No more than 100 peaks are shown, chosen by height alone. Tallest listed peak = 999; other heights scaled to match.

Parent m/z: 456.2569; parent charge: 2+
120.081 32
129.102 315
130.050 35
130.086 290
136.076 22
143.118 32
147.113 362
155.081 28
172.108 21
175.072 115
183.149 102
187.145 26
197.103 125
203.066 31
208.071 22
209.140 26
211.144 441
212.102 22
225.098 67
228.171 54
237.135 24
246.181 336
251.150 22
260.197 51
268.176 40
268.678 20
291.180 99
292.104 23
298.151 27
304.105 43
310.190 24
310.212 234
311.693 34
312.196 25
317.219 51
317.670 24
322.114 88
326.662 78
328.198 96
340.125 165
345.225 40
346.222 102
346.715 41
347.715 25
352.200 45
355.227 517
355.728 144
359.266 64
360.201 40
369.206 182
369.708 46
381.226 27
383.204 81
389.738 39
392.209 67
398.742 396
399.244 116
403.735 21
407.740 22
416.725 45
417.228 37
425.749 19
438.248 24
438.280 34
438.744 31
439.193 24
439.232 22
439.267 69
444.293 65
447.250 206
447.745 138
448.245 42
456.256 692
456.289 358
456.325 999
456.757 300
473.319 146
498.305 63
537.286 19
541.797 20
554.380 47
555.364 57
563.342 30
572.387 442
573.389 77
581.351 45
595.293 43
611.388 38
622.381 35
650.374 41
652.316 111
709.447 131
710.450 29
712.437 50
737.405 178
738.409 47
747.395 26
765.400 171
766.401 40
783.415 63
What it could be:
- DSHVRGIK - 99%
Modifications: none
Chemical formula: C38H66N14O12
Theoretical neutral mass: 910.4985 Da
Error: +0.9 ppm
Backbone bonds with an ion: 7 of 7
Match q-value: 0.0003
Neutral mass: 910.499 Da
Interpreted peaks: 129.102: y1-H2O | 130.086: y1-NH3 | 147.113: y1 | 175.072: a2 | 197.103: int(SH-CO) | 203.066: b2 | 209.140: int(HV-CO) | 225.098: int(SH) | 237.135: int(HV) | 260.197: y2 | 298.151: b5(2+) | 317.219: y3 | 322.114: b3-H2O | 326.662: b6(2+) | 340.125: b3 | 346.715: y6-NH3(2+) | 355.227: y6(2+) | 355.728: y6(2+) iso1 | 383.204: b7(2+) | 389.738: y7-H2O(2+) | 398.742: y7(2+) | 399.244: y7(2+) iso1 | 439.193: b4 | 447.250: precursor-H2O(2+) | 447.745: precursor-NH3(2+) | 448.245: precursor-NH3(2+) iso1 | 456.256: precursor(2+) | 456.757: precursor(2+) iso1 | 473.319: y4 | 555.364: y5-NH3 | 572.387: y5 | 573.389: y5 iso1 | 595.293: b5 | 652.316: b6 | 709.447: y6 | 710.450: y6 iso1 | 737.405: a7 | 738.409: a7 iso1 | 747.395: b7-H2O | 765.400: b7 | 766.401: b7 iso1

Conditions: The proteins underwent trypsin digestion. The fragmentation method was HCD, and the measurements were made on Orbitrap Exploris 480.